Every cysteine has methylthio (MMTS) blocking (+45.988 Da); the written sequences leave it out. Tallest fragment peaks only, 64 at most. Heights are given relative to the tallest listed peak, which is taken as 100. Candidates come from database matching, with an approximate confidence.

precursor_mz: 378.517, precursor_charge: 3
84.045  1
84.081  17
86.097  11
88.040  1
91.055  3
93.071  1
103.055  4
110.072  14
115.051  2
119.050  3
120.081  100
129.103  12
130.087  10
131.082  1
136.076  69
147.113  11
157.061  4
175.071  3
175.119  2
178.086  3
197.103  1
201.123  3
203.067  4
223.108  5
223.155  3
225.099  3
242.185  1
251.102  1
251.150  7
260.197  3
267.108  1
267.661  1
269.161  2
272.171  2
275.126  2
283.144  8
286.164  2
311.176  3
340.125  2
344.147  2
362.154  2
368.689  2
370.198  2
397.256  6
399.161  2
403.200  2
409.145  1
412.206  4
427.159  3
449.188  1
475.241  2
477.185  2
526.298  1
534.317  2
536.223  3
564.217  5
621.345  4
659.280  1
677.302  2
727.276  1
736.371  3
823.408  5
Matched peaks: 147.11 = y1 +K; 260.20 = y2 +L; 397.26 = y3 +H; 534.32 = y4 +H; 267.66 = y4²⁺; 621.35 = y5 +S; 311.18 = y5²⁺; 736.37 = y6 +D; 368.69 = y6²⁺; 823.41 = y7 +S; 412.21 = y7²⁺; 129.10 = y1-H2O; 130.09 = y1-NH3; 242.19 = y2-H2O; 403.20 = y7-H2O²⁺; 283.14 = a2; 175.07 = SD-CO internal; 197.10 = SH-CO internal; 203.07 = SD internal; 223.11 = YS-CO internal; 223.16 = HL-CO internal; 225.10 = SH internal; 251.10 = YS internal; 251.15 = HL internal; 275.13 = HH internal; 340.13 = DSH internal; 344.15 = SHH-H2O internal; 362.15 = SHH internal; 427.16 = SDSH internal; 475.24 = SHHL internal; 477.19 = DSHH internal; 84.08 = immonium K-NH3; 86.10 = immonium L/I; 88.04 = immonium D; 110.07 = immonium H; 120.08 = immonium F; 136.08 = immonium Y
Peptide: FYSDSHHLK (99%)
Elemental formula: C52H72N14O15
Bonds covered: 7 of 8
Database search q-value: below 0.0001
Source protein: PHD finger protein 3 (PHF3, Q92576)
Residues: 1923-1931
Species: Homo sapiens
Order not fixed by the main ion series: F1-Y2

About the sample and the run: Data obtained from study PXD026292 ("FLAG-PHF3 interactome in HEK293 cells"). The sample was prepared from Homo sapiens. The sample: strain: HEK293T; material: cells (anti-FLAG immunoprecipitate); time: 48 h after transfection; extract: glycine eluate, trypsin digest. For digestion, trypsin was used. MS2 spectra: HCD, acquired on Q Exactive.